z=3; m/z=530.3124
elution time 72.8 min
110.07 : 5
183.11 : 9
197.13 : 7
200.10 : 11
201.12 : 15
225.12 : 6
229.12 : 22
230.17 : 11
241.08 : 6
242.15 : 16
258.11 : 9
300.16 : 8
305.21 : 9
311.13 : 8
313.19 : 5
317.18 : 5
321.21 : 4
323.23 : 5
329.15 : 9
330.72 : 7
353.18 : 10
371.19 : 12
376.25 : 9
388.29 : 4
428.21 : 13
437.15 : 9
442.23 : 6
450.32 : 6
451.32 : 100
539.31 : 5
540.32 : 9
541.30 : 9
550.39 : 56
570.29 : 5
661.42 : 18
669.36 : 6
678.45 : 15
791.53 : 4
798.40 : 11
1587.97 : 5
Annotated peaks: y(1) = 451.32 | y(2) = 550.39 | b(2) = 229.12 | y(3)-NH3 = 661.42 | internal QL = 242.15 | a(2) = 201.12 | y(3) = 678.45 | b(4) = 428.21 | internal LQE = 371.19 | internal AQ = 200.10 | b(7) = 798.40 | internal LQE-H2O = 353.18 | internal QE = 258.11 | intact tag = 305.21 | b(5) = 541.30 | internal EAQ = 329.15 | b(3) = 300.16 | internal EAQ-H2O = 311.13 | b(6) = 669.36 | internal EAQL = 442.23 | internal AQL = 313.19 | y(4) = 791.53
Possible identities:
#1 VEAQLQELQVK(+304.21), probability 0.99
Precursor mass error: -0.2 ppm
Organism: Mus musculus
Residues whose order the peaks leave open: V1-E2

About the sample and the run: The sample is from Mus musculus. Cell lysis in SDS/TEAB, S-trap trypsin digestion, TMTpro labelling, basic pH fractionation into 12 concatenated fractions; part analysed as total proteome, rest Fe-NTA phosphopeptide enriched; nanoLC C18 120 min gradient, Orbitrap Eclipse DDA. Recorded for this sample: material: chondrocytes; extract: total protein (unenriched); fraction: 06. Cleaved with trypsin.